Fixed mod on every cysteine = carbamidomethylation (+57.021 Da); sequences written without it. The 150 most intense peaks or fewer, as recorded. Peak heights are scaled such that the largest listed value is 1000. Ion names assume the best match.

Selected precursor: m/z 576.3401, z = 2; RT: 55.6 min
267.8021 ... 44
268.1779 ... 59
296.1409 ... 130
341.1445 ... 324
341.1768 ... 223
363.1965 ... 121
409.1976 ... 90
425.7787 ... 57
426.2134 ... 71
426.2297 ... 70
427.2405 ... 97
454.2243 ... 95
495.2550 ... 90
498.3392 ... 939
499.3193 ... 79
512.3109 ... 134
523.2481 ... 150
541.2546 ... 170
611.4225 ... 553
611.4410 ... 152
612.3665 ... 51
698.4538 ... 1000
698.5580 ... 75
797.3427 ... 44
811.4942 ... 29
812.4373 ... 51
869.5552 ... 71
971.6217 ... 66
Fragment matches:
- 341.1445: b4
- 425.7787: y8-H2O++
- 454.2243: b5
- 498.3392: y4
- 512.3109: y10-NH3++
- 523.2481: b6-H2O
- 541.2546: b6
- 611.4225: y5
- 698.4538: y6
Peptide call: (-17.03)-QATGLSLPLLR
ID confidence: highly likely, 90%
PTMs: cyclisation to pyroglutamate on the N-terminus
Chemical formula: C52H90N14O15
Share of listed intensity explained: 68%
Cleavages seen: 4 of 10
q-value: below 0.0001
From protein: NrtR DNA-binding winged helix domain-containing protein (CCNA_01517, A0A0H3C851)
Position in protein: 331-341
Organism: Caulobacter vibrioides
Neutral mass: 1150.666 Da
Order not shown by the fragments: Q1-G4, P8-R11

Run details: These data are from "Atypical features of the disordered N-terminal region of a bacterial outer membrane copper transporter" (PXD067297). The analysed material came from Caulobacter vibrioides NA1000. Sample details: strain: NA1000; medium: PYE. Digested with trypsin. Spectra from timsTOF Pro.